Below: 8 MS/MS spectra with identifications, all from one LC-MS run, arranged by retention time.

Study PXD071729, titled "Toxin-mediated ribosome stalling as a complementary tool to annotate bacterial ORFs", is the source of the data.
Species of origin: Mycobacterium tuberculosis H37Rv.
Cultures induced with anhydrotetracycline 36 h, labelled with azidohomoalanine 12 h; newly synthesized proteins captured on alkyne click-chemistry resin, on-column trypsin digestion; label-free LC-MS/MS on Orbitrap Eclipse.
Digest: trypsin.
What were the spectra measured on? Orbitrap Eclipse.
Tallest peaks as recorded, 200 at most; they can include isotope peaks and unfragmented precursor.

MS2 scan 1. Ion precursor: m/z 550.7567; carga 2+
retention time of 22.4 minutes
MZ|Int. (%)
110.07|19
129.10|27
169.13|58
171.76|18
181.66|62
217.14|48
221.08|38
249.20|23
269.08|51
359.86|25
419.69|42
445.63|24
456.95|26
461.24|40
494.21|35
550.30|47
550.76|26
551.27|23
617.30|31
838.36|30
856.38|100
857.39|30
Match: LMEEHAGGEK
Conf.: 90%
Elemental formula: C45H73N13O17S; Error: +1.9 ppm; Share of listed intensity explained: 45%; Residues the ladder does not order: E3-H5, A6-K10
Interpreted peaks: 110.07 immonium H, 129.10 y1-H2O, 217.14 a2, 419.69 y8-H2O²⁺, 461.24 y5, 494.21 y9²⁺, 838.36 y8-H2O, 856.38 y8, 857.39 y8 isotope

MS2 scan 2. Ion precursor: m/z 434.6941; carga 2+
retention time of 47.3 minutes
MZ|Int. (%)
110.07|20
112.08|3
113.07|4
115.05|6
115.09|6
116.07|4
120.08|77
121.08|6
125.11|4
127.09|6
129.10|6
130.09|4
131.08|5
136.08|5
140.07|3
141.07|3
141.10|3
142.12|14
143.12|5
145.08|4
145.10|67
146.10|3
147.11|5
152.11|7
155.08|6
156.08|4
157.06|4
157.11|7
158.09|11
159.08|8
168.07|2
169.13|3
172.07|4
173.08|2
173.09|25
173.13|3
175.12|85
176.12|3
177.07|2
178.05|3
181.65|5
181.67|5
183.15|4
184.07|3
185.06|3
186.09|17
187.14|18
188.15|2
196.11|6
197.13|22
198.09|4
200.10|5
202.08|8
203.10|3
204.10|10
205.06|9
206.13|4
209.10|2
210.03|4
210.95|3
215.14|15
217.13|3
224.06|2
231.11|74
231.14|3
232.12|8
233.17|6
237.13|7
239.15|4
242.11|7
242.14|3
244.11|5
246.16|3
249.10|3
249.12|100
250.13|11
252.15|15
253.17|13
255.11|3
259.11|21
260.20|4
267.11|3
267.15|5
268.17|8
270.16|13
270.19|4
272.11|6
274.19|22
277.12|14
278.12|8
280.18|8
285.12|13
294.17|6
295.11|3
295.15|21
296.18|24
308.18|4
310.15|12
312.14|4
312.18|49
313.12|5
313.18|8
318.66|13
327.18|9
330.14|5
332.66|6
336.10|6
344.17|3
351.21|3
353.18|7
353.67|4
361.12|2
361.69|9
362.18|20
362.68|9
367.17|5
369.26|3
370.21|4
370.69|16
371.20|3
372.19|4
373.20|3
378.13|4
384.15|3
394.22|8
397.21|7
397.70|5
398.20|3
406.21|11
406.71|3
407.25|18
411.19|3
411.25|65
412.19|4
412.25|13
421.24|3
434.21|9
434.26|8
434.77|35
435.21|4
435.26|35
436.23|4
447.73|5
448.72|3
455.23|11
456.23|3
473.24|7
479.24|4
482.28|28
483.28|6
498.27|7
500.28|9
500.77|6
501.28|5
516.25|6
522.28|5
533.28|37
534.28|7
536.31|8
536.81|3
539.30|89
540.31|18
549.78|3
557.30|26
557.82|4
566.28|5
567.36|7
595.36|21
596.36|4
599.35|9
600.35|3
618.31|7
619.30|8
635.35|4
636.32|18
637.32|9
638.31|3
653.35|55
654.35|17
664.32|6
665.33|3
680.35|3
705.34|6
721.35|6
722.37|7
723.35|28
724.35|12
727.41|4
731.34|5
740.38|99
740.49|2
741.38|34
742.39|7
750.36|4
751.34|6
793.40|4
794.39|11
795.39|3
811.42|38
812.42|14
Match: M(ox)GMPFNR
Conf.: 90%
Elemental formula: C36H57N11O10S2; Error: +0.6 ppm; Share of listed intensity explained: 13%; Residues the ladder does not order: P4-N6
Interpreted peaks: 120.08 immonium F, 121.08 immonium F isotope, 141.07 b2-CH4SO, 157.11 y1-H2O, 158.09 y1-NH3, 175.12 y1, 176.12 y1 isotope, 177.07 a2, 205.06 b2, 267.15 y4²⁺, 272.11 b3-CH4SO, 332.66 y5²⁺, 336.10 b3, 516.25 y4-NH3, 533.28 y4, 534.28 y4 isotope, 664.32 y5, 721.35 y6
Probable second peptide in the scan: EFLTASNGAVHR [z=3] - 277.12 b2, 312.18 y2, 411.25 y3, 482.28 y4, 539.30 y5, 653.35 y6, 740.38 y7, 811.42 y8

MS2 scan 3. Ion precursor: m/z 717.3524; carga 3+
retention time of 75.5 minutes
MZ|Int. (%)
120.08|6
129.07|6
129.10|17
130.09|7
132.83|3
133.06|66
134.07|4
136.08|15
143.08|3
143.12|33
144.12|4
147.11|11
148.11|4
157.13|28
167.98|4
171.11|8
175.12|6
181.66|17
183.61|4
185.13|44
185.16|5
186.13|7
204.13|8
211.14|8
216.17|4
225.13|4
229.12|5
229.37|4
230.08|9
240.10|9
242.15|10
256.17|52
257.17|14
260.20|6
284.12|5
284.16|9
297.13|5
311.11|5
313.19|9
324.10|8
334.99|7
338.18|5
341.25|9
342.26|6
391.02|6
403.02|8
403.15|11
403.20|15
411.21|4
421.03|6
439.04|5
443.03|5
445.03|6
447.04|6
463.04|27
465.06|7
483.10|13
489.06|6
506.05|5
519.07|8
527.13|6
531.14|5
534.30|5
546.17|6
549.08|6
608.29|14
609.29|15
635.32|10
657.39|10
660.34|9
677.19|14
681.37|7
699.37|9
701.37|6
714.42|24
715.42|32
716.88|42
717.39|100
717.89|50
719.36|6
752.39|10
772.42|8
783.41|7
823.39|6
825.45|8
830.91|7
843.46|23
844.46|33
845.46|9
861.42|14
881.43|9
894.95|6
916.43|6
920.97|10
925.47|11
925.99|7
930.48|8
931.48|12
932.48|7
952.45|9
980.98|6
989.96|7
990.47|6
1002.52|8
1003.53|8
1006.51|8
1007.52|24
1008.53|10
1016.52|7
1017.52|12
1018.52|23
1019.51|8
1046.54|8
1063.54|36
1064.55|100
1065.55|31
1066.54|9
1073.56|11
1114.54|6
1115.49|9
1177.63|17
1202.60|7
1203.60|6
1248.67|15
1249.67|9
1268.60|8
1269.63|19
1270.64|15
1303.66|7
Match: LAGM(ox)TGTAQTEAAELHEIYK
Conf.: 90%
Elemental formula: C92H148N24O33S; Error: -0.4 ppm; Share of listed intensity explained: 13%; Residues the ladder does not order: L1-A2, G6-Q9, E14-Y19
Interpreted peaks: 129.10 y1-H2O, 130.09 y1-NH3, 136.08 immonium Y, 147.11 y1, 157.13 a2, 185.13 b2, 186.13 b2 isotope, 242.15 b3, 830.91 y15²⁺, 881.43 y16²⁺, 931.48 y7, 932.48 y7 isotope, 1002.52 y8, 1003.53 y8 isotope, 1073.56 y9, 1202.60 y10, 1203.60 y10 isotope, 1303.66 y11
Probable second peptide in the scan: LAALGYEGPQTALK [z=2] - 256.17 b3, 260.20 y2, 657.39 y6, 714.42 y7, 843.46 y8, 1006.51 y9, 1063.54 y10

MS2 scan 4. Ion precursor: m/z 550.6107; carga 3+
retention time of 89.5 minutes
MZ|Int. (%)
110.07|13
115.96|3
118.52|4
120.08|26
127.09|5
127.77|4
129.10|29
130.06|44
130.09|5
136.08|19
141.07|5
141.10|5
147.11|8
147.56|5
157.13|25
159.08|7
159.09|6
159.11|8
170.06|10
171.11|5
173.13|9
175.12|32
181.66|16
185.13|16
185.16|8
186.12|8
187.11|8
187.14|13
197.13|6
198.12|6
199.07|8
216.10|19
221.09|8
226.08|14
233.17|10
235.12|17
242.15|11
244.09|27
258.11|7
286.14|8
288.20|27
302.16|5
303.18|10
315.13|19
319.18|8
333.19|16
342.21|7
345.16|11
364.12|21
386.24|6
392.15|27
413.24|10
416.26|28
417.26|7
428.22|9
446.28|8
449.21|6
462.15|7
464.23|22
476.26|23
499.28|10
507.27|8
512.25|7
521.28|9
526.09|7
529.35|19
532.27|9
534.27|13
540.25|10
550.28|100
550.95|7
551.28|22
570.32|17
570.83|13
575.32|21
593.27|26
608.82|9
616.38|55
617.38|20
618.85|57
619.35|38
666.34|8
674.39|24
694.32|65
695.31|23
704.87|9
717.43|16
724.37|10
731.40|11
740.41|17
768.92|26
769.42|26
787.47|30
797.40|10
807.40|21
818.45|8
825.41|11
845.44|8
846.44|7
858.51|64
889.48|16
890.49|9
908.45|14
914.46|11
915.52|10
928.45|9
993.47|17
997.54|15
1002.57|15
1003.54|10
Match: ASVNDAALTITESAMR
Conf.: 90%
Elemental formula: C67H116N20O26S; Error: +0.7 ppm; Share of listed intensity explained: 12%; Residues the ladder does not order: A1-S2, V3-L8, S13-M15
Interpreted peaks: 141.07 b2-H2O, 159.08 b2, 175.12 y1, 464.23 y4, 540.25 b6-H2O, 593.27 y5, 694.32 y6, 807.40 y7, 825.41 b9-H2O, 908.45 y8

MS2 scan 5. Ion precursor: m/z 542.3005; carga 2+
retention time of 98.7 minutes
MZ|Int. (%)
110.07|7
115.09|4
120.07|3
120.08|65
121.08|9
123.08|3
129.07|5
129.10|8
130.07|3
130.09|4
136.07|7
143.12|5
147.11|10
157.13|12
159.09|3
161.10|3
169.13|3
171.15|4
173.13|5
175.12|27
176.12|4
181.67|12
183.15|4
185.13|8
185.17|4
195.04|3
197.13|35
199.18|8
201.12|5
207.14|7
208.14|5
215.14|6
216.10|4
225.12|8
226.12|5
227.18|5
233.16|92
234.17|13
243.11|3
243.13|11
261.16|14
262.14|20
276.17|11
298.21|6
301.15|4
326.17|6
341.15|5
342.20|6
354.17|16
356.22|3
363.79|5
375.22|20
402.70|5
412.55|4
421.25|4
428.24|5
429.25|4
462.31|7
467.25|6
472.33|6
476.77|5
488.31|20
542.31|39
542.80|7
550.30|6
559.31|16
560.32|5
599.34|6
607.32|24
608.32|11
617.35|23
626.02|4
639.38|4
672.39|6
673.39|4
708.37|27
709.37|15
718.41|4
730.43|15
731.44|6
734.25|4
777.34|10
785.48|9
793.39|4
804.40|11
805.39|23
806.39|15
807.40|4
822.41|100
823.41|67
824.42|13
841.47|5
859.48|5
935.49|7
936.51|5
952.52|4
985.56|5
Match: (pyro)-QIELEIIDK
Conf.: 99%
Elemental formula: C49H82N10O17; Error: +0.5 ppm; Share of listed intensity explained: 20%; Residues the ladder does not order: Q1-I2
Interpreted peaks: 129.10 y1-H2O, 130.09 y1-NH3, 147.11 y1, 197.13 a2, 225.12 b2, 262.14 y2, 326.17 a3, 342.20 internal IID, 354.17 b3, 356.22 internal IEL, 375.22 y3, 467.25 b4, 488.31 y4, 599.34 y5-H2O, 617.35 y5, 730.43 y6, 731.44 y6 isotope, 841.47 y7-H2O, 859.48 y7
Probable second peptide in the scan: ALLLIPDSIK [z=2] - 185.13 b2, 298.21 b3, 559.31 y5, 672.39 y6, 785.48 y7

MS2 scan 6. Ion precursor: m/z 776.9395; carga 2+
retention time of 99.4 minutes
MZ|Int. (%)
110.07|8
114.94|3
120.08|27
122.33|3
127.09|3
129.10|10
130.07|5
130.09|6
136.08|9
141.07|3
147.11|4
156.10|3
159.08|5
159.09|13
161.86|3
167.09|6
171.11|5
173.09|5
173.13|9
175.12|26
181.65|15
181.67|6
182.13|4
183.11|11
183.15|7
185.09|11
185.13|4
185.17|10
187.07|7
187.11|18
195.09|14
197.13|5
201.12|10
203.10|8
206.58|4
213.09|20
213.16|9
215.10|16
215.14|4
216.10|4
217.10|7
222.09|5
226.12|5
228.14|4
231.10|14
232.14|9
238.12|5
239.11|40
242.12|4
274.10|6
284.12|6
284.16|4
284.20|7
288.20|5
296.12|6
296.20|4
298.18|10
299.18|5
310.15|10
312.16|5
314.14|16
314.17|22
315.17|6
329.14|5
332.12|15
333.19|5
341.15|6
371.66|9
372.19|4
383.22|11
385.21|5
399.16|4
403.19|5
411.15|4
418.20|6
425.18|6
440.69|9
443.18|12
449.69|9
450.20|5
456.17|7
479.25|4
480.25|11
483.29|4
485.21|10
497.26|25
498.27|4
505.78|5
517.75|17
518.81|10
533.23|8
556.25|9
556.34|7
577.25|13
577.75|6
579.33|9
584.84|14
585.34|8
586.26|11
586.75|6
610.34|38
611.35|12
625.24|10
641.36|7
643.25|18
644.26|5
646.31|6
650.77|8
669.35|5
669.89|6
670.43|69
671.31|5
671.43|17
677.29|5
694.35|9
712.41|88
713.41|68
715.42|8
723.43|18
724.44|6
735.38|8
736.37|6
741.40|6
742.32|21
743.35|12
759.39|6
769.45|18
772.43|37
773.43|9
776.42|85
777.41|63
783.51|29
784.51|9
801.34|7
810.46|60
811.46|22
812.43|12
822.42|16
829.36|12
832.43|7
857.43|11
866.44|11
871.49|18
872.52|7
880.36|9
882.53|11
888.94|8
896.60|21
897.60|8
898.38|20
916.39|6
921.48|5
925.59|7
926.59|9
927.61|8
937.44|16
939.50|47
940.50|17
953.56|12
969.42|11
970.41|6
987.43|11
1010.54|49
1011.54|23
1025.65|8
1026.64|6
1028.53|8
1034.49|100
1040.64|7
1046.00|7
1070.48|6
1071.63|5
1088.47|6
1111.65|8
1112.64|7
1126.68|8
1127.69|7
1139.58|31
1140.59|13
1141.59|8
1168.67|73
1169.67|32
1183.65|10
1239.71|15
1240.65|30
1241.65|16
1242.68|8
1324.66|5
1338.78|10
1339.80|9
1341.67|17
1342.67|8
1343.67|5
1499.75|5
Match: DVVAPSLVGGLAGEIR
Conf.: 90%
Elemental formula: C68H117N19O22; Error: +1.5 ppm; Share of listed intensity explained: 13%; Residues the ladder does not order: D1-V2, S6-L7, G9-E14
Interpreted peaks: 175.12 y1, 187.11 a2, 215.10 b2, 288.20 y2, 314.17 b3, 315.17 b3 isotope, 385.21 b4, 584.84 y12²⁺, 585.34 y12²⁺ isotope, 641.36 y6-NH3, 669.89 y14²⁺, 772.43 y8, 773.43 y8 isotope, 871.49 y9, 1071.63 y11, 1168.67 y12, 1169.67 y12 isotope, 1239.71 y13, 1338.78 y14
Probable second peptide in the scan: THADSMVSSATTEAESILNHAR [z=3] - 239.11 b2, 310.15 b3, 383.22 y3, 425.18 b4, 497.26 y4, 610.34 y5, 643.25 b6, 723.43 y6, 742.32 b7, 810.46 y7, 916.39 b9, 939.50 y8, 987.43 b10, 1010.54 y9, 1088.47 b11, 1139.58 y10, 1341.67 y12, 1499.75 y14

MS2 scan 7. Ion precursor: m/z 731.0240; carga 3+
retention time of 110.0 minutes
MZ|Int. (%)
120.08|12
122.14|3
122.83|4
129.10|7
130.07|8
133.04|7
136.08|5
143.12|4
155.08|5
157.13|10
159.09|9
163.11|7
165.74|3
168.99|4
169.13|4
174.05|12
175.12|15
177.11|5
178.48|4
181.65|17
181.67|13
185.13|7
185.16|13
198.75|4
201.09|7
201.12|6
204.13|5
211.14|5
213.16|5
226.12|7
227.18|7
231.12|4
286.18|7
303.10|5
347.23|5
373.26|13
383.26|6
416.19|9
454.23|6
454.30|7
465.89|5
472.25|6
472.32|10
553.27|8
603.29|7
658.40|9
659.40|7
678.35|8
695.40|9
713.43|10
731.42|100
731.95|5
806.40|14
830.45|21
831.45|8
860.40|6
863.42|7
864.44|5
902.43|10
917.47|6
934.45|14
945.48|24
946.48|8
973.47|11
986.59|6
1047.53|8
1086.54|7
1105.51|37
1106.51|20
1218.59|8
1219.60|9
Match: VIGDSMVEAAIC(cam)DGDWVVVR
Conf.: 99%
Elemental formula: C94H151N25O31S2; Error: +2.4 ppm; Share of listed intensity explained: 41%; Residues the ladder does not order: V1-I2, G3-S5, V7-A9, G14-D15
Interpreted peaks: 133.04 immonium C(cam), 157.13 internal AI-CO, 159.09 immonium W, 175.12 y1, 185.13 internal AI, 185.16 a2, 201.09 internal EA, 213.16 b2, 231.12 internal MV, 373.26 y3, 454.23 b5-H2O, 472.25 b5, 472.32 y4, 553.27 y9²⁺, 603.29 b6, 658.40 y5, 830.45 y7, 902.43 b9, 945.48 y8, 946.48 y8 isotope, 973.47 b10, 1086.54 b11, 1105.51 y9, 1106.51 y9 isotope, 1218.59 y10, 1219.60 y10 isotope

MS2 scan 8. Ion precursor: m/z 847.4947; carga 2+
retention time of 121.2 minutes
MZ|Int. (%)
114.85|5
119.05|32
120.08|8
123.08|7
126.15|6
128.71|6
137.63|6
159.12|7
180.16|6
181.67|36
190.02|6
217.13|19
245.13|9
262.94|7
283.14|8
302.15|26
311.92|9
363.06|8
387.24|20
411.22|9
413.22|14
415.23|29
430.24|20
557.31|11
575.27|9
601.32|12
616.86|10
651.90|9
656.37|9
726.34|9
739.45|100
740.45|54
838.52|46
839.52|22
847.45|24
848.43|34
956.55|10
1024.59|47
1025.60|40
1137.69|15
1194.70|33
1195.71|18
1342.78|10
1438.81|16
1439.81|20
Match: AALPFGLWVPVLPGTR
Conf.: 90%
Elemental formula: C83H128N20O18; Error: +1.9 ppm; Share of listed intensity explained: 63%; Residues the ladder does not order: A1-L3, P4-F5, P10-L12, P13-R16
Interpreted peaks: 120.08 immonium F, 217.13 internal PF-CO, 245.13 internal PF, 302.15 internal PFG, 413.22 y4-NH3, 415.23 internal LPFG, 430.24 y4, 557.31 b6, 739.45 y7, 740.45 y7 isotope, 838.52 y8, 839.52 y8 isotope, 1024.59 y9, 1025.60 y9 isotope, 1137.69 y10, 1194.70 y11, 1195.71 y11 isotope, 1438.81 y13, 1439.81 y13 isotope